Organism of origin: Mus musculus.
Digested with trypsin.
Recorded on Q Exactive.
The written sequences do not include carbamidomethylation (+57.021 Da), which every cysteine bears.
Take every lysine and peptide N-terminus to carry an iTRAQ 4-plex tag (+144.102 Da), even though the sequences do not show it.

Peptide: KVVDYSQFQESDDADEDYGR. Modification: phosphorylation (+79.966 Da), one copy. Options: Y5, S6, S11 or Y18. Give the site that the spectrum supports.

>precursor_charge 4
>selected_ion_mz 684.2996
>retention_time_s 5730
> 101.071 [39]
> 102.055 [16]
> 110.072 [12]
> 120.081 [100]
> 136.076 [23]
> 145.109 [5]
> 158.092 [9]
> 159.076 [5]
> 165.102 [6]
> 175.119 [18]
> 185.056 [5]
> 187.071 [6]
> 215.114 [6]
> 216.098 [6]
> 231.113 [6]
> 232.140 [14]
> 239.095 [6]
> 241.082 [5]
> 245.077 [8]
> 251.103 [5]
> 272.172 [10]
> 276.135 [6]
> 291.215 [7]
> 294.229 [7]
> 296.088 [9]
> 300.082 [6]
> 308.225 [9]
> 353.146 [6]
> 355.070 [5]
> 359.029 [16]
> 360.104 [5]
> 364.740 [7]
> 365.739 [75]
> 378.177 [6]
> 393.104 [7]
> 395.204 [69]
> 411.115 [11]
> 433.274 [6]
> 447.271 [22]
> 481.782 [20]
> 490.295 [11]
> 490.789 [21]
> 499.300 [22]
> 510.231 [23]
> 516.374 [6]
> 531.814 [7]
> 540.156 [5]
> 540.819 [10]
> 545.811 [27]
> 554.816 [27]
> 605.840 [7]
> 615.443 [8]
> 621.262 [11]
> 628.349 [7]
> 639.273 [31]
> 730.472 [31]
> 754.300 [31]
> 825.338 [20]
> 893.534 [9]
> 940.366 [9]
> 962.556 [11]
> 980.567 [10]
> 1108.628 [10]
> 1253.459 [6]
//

With the modification on S11 there is a fit to b6++ at 490.789, b7++ at 554.816 and b7 at 1108.628; with it on S6 there is not. Supporting ion data: b5++ at 447.271, b6++ at 490.789 and b7++ at 554.816. Fit: S11, not Y5. y3 at 395.204, y5 at 639.273 and y6 at 754.300 will fit S11 but will not fit Y18. KVVDYSQFQES[Phospho]DDADEDYGR, modified at S11.

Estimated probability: 99%
Peak identities: 101.071 = imm(Q); 102.055 = imm(E); 120.081 = imm(F); 136.076 = imm(Y); 145.109 = tag ion; 158.092 = y1-NH3; 159.076 = int(DA-CO); 175.119 = y1; 187.071 = int(DA); 215.114 = y2-NH3; 216.098 = int(SQ); 232.140 = y2; 245.077 = int(DE); 251.103 = int(YS); 276.135 = int(QF); 308.225 = b3++; 360.104 = int(DED); 365.739 = b4++; 378.177 = y3-NH3; 395.204 = y3; 447.271 = b5++; 481.782 = b6-H2O++; 490.789 = b6++; 510.231 = y4; 516.374 = b2; 545.811 = b7-H2O++; 554.816 = b7++; 615.443 = b3; 621.262 = y5-H2O; 628.349 = b8++; 639.273 = y5; 730.472 = b4; 754.300 = y6; 825.338 = y7; 893.534 = b5; 940.366 = y8; 962.556 = b6-H2O; 980.567 = b6; 1108.628 = b7; 1253.459 = y11-H3PO4